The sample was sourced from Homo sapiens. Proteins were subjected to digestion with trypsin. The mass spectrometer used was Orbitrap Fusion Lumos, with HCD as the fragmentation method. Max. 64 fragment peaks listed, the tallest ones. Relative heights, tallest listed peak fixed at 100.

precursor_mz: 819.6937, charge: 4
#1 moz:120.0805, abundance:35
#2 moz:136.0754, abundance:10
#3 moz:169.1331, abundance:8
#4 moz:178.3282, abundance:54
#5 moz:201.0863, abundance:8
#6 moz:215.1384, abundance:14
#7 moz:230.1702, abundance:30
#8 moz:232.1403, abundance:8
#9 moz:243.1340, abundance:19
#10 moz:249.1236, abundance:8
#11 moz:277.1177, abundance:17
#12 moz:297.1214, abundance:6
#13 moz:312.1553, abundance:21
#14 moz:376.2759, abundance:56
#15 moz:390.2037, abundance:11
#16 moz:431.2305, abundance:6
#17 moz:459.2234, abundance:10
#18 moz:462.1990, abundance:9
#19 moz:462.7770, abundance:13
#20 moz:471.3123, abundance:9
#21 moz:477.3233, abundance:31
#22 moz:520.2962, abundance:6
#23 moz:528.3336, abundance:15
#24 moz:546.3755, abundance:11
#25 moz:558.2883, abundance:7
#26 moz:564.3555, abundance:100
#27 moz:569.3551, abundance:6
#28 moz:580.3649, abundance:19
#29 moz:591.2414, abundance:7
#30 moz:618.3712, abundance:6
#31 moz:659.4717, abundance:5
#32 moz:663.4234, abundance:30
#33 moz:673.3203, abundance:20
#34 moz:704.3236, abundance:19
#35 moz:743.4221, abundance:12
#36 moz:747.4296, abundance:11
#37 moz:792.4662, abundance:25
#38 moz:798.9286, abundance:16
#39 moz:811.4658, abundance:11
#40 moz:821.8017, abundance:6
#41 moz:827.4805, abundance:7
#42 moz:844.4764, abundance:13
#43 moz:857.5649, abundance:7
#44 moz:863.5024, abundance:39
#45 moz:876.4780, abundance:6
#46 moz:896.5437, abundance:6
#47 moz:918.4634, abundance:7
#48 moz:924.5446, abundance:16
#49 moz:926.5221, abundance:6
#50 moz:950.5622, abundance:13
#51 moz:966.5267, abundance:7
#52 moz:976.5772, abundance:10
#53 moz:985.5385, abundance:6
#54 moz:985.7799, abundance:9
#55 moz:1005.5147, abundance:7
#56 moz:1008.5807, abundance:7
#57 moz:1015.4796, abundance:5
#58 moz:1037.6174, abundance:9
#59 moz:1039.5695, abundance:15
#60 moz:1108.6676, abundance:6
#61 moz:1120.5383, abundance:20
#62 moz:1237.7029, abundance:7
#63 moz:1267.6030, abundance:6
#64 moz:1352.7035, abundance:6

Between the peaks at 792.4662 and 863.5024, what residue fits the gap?
The gap equals 71.0362 and corresponds to alanine (A), which has a residue mass of 71.0371.

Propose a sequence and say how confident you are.
  IEFEGQPVDFVDPNK[TMT6plex]QNLIAEVSTK[TMT6plex] (0.99)

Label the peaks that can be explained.
376.2759 y1 | 477.3233 y2 | 564.3555 y3 | 663.4234 y4 | 792.4662 y5 | 863.5024 y6 | 950.5622 y13++ | 243.1340 b2 | 390.2037 b3 | 704.3236 b6 | 1015.4796 b9 | 215.1384 a2 | 201.0863 int. AE | 249.1236 int. EF-CO | 277.1177 int. EF | 312.1553 int. PVD | 459.2234 int. PVDF | 462.1990 int. FEGQ | 558.2883 int. PVDFV | 673.3203 int. PVDFVD | 811.4658 int. PNK[TMT6plex]QN | 924.5446 int. PNK[TMT6plex]QNL | 120.0805 immonium F | 230.1702 intact tag